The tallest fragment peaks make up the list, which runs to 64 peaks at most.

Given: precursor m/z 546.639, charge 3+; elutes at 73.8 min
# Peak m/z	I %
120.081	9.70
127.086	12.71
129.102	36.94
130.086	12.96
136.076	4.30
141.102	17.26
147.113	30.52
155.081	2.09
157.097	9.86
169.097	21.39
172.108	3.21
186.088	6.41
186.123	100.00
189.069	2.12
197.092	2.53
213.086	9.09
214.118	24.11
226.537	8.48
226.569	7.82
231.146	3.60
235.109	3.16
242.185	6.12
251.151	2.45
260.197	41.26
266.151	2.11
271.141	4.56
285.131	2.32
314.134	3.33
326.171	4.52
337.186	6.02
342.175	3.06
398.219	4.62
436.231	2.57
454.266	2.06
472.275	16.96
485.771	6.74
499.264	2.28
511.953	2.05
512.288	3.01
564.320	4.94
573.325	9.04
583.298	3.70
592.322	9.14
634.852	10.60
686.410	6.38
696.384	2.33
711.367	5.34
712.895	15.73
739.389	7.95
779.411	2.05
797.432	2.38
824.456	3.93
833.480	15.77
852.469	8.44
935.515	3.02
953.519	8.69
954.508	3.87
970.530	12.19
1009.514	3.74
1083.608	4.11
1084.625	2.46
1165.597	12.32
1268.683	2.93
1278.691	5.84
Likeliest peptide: NVGVGQLHFITPDLK, probability 0.99
Molecular formula: C75H120N20O21 | Calculated monoisotopic mass: 1636.8937 Da | Intensity explained: 70% | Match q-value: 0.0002 | From protein: Methyl-accepting transducer domain-containing protein (CBS1_04160, A0ABX5QRG9) | Location: 101-115 | Protein's organism: Fervidobacterium changbaicum | Neutral mass: 1636.895 Da
Matched peaks: a2 = 186.123; y2 = 260.197; y1-18 = 129.102; y1 = 147.113; b2 = 214.118; y4 = 472.275; y7 = 833.480; y13(2+) = 712.895; y1-17 = 130.086; y8 = 970.530; y11(2+) = 634.852; internal VG = 157.097; imm(F) = 120.081; internal PD = 213.086; y5 = 573.325; y8-17 = 953.519; y8(2+) = 485.771; internal GQ = 186.088; y6 = 686.410; y2-18 = 242.185; internal LHF = 398.219; b3 = 271.141; internal PDL = 326.171; y9 = 1083.608; internal TPD = 314.134; internal GVGQ = 342.175; y11 = 1268.683; internal GQLH = 436.231; b2-17 = 197.092; internal LH = 251.151; internal HFIT = 499.264; y4-18 = 454.266

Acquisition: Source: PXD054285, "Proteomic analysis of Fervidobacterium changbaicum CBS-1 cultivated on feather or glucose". Sample origin: Fervidobacterium changbaicum. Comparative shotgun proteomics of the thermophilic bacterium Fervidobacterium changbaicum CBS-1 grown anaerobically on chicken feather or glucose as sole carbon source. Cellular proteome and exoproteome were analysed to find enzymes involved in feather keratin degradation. Recorded for this sample: strain: CBS-1; genome: CP026721. Peptides were produced with trypsin as the protease. The experiment used Orbitrap Exploris 480 as its mass spectrometer.